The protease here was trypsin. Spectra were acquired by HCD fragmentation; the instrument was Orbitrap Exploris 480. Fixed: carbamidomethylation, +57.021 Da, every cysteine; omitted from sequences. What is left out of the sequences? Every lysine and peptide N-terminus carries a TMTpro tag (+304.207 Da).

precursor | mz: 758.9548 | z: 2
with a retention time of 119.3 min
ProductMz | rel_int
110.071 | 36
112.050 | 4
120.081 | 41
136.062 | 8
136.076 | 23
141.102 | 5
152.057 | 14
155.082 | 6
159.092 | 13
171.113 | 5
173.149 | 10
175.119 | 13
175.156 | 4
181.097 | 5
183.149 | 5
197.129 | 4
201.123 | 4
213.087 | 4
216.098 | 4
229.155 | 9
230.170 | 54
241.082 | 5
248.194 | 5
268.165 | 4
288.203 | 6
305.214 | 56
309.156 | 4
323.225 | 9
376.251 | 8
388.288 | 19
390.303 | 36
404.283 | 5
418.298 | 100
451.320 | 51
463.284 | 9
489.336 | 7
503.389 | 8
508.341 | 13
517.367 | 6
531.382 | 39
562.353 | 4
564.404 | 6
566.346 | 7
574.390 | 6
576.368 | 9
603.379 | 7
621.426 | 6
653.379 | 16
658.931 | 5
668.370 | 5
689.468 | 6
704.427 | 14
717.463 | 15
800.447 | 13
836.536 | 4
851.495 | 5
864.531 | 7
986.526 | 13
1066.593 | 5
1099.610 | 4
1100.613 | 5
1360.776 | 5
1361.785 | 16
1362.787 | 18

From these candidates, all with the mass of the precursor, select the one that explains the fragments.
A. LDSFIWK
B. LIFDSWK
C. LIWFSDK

The answer is C, LIWFSDK. The counts of b and y ions that match are 4 for A, 6 for B and 11 for C.

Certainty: very strong, 99%
Annotated peaks:
  120.081 imm. F
  159.092 imm. W
  305.214 tag ion
  390.303 a1
  418.298 b1
  451.320 y1
  503.389 a2
  531.382 b2
  566.346 y2
  653.379 y3
  689.468 a3
  717.463 b3
  800.447 y4
  836.536 a4
  864.531 b4
  986.526 y5
  1066.593 b6
  1099.610 y6
  1100.613 y6 isotope